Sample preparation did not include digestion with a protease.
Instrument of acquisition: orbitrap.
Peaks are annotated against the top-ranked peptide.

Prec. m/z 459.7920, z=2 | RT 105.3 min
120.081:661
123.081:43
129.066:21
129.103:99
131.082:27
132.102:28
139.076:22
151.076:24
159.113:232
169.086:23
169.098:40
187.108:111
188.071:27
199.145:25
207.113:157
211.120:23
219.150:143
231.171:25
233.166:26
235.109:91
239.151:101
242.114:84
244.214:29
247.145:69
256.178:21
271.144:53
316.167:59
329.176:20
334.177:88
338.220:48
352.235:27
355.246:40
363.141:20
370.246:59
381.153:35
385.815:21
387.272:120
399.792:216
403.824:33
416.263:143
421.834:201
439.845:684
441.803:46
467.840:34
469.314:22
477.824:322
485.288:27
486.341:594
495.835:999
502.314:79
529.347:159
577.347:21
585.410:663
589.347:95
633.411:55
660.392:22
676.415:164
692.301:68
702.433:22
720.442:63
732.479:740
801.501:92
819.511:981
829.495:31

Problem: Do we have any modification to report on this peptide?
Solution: No, nothing to report.

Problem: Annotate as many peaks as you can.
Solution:
* 120.081 = imm(F)
* 159.113 = a2
* 169.098 = b2-H2O
* 187.108 = b2
* 199.145 = int. VV
* 207.113 = int. SF-CO
* 219.150 = int. FV-CO
* 231.171 = y2
* 235.109 = int. SF
* 247.145 = int. FV
* 256.178 = int. VR
* 316.167 = b3-H2O
* 334.177 = b3
* 355.246 = int. VVR
* 370.246 = y3-NH3
* 387.272 = y3
* 469.314 = y4-NH3
* 486.341 = y4
* 502.314 = int. FVVR
* 585.410 = y5
* 732.479 = y6
* 801.501 = b7
* 819.511 = y7

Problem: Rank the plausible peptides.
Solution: VSFVVRIV (prob. 99%)

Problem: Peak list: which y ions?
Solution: y2, y3, y4, y5, y6 and y7.

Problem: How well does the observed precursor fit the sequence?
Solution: The theoretical m/z is 459.7922, which gives an error of -0.4 ppm.

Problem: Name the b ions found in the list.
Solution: b2, b3 and b7.

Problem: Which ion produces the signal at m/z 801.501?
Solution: Ion b7 is the peak at m/z 801.501: the first 7 residues (VSFVVRI), charge 1+.